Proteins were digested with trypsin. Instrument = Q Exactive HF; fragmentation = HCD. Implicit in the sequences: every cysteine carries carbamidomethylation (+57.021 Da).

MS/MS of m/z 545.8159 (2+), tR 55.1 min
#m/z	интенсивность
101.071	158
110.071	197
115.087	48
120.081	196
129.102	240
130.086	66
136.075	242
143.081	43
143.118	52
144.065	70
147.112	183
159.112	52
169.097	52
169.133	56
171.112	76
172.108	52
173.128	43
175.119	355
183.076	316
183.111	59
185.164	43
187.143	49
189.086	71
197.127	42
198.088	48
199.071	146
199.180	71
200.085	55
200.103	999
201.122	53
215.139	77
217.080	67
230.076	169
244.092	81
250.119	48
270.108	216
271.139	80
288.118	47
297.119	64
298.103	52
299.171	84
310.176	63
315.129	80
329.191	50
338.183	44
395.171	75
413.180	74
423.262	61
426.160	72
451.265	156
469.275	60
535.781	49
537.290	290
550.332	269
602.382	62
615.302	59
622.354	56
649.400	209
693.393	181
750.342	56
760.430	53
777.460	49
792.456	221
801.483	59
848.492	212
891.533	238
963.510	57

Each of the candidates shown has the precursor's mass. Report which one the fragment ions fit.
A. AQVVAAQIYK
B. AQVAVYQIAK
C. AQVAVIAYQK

A. Matched b and y ions stand at 10 for A, 7 for B and 7 for C.

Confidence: firm, 99%
Peak identities:
- b2, 200.10
- b2-NH3, 183.08
- imm(Y), 136.08
- y1-H2O, 129.10
- y8, 891.53
- y7, 792.46
- y1, 147.11
- y6, 693.39
- imm(Q), 101.07
- b5-H2O, 451.27
- b3, 299.17
- AAQ internal, 271.14
- y1-NH3, 130.09
- y2, 310.18
- y3, 423.26
- b5, 469.28
- y5, 622.35
- a2, 172.11